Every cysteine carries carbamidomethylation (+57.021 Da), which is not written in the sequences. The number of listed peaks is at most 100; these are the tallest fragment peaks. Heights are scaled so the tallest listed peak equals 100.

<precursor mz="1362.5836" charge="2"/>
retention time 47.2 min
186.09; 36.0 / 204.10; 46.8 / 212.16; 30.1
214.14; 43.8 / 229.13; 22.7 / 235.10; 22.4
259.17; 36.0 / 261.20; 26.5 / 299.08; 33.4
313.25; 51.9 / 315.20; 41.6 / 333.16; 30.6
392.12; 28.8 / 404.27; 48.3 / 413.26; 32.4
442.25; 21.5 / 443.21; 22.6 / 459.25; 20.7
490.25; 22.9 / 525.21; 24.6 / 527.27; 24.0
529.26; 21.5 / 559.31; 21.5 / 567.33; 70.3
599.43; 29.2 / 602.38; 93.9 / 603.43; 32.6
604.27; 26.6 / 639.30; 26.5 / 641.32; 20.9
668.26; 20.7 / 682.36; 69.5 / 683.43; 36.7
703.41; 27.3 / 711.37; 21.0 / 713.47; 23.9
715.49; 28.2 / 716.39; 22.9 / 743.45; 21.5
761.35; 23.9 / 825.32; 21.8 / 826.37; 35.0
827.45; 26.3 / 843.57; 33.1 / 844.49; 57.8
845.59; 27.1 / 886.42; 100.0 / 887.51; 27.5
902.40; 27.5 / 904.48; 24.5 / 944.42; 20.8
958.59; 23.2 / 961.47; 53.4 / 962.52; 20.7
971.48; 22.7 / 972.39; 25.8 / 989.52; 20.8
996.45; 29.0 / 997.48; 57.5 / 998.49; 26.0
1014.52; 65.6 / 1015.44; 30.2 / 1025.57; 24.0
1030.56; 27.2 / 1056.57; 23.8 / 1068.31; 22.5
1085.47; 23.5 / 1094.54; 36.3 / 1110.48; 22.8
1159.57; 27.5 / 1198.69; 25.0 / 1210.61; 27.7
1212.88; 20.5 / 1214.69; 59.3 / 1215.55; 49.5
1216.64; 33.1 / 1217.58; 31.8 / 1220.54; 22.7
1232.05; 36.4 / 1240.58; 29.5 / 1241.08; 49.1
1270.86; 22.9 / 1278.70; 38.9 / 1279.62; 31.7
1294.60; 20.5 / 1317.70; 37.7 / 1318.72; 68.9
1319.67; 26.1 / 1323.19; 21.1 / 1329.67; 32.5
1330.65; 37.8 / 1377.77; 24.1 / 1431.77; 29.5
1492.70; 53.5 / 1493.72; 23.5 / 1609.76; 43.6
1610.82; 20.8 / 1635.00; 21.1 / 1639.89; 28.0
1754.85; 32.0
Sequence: EDPNSNWQNFYDSIQGFDYAEGK
How sure: confident, 99%
Modified residues: none; Chemical formula: C121H162N30O43; Theoretical neutral mass: 2723.1412 Da; Precursor error: +4.2 ppm; Share of listed intensity explained: 32%; Backbone bonds with an ion: 13 of 22; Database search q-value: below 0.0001; From protein: Proteinase inhibitor I1 Kazal (Nmar_1015, A9A3H9); Residues: 144-166; Precursor neutral mass: 2723.153 Da; Residues the ladder does not order: E1-D2, P3-Q8, S13-I14, G16-F17, G22-K23
What each peak is:
186.09: y2-H2O+
204.10: y2+
333.16: y3+
404.27: y4+
525.21: b5-H2O+
567.33: y5+
639.30: b6-H2O+
682.36: y6+
683.43: y6+ 13C
825.32: b7-H2O+
826.37: b7-NH3+
886.42: y8+
887.51: y8+ 13C
971.48: b8+
996.45: y9-H2O+
1014.52: y9+
1015.44: y9+ 13C
1085.47: b9+
1110.48: y10-NH3+
1214.69: y11+
1215.55: y11+ 13C
1240.58: y21++
1329.67: y12+
1492.70: y13+
1493.72: y13+ 13C
1639.89: y14+

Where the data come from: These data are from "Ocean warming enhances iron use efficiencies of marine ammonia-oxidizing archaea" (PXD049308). Taxonomy: Nitrosopumilus maritimus SCM1. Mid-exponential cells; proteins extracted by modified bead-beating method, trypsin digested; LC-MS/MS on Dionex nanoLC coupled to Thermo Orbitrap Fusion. Sample details: strain: SCM1; material: whole cells; medium: trace metal clean medium with 1 mM ammonia. The protease here was trypsin. MS/MS acquired on Orbitrap Fusion. Fragment m/z values are accurate only to about 0.5.